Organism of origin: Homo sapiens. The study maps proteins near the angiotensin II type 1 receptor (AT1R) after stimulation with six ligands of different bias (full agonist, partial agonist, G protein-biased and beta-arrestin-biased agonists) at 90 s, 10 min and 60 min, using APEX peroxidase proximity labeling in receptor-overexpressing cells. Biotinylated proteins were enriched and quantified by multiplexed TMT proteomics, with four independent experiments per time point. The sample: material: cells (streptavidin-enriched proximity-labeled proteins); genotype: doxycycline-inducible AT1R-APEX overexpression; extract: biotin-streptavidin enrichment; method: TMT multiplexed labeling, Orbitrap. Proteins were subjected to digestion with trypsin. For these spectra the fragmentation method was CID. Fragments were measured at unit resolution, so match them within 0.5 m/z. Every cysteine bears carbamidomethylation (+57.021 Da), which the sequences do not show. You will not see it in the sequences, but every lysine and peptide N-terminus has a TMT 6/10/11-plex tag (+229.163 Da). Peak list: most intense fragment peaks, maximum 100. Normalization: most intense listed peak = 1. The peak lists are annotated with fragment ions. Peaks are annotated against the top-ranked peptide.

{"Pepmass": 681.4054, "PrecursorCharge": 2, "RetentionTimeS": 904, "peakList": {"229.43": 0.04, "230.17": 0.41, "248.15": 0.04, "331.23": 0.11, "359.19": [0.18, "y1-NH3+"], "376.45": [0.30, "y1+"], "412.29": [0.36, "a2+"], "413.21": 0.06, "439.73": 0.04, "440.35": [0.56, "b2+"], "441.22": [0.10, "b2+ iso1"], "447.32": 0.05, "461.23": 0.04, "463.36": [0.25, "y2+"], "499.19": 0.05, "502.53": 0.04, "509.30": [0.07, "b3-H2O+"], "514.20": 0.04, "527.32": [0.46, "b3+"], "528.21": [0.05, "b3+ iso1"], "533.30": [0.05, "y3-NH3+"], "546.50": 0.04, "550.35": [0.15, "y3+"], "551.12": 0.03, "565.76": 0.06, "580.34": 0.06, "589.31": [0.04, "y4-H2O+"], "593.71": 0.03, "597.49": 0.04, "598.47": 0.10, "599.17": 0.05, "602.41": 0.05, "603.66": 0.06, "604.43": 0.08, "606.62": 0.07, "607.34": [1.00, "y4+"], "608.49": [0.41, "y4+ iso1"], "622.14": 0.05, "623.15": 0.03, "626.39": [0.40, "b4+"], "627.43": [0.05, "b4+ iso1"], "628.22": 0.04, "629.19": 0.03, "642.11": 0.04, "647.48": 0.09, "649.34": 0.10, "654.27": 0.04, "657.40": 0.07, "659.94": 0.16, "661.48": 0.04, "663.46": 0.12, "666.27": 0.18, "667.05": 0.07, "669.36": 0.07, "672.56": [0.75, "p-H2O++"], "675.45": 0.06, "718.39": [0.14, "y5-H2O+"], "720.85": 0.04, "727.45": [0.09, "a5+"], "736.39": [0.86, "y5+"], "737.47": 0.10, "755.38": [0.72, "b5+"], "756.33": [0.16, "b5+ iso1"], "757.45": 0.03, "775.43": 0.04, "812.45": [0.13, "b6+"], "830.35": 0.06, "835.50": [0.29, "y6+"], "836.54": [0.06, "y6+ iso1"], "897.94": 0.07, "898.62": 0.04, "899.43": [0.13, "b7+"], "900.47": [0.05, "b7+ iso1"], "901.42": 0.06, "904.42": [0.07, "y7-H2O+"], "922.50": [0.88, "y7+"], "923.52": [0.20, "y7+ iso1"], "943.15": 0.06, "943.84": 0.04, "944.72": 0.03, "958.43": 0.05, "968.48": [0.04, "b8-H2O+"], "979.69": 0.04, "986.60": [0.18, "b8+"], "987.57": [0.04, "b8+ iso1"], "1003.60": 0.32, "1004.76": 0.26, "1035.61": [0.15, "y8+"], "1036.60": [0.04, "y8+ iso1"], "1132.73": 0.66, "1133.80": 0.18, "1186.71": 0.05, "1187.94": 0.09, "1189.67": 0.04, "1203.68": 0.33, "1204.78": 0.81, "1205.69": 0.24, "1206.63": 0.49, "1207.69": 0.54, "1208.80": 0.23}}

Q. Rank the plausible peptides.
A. PISVEGSSK
Estimated confidence: 0.99

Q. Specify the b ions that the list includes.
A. b2, b3, b4, b5, b6, b7 and b8.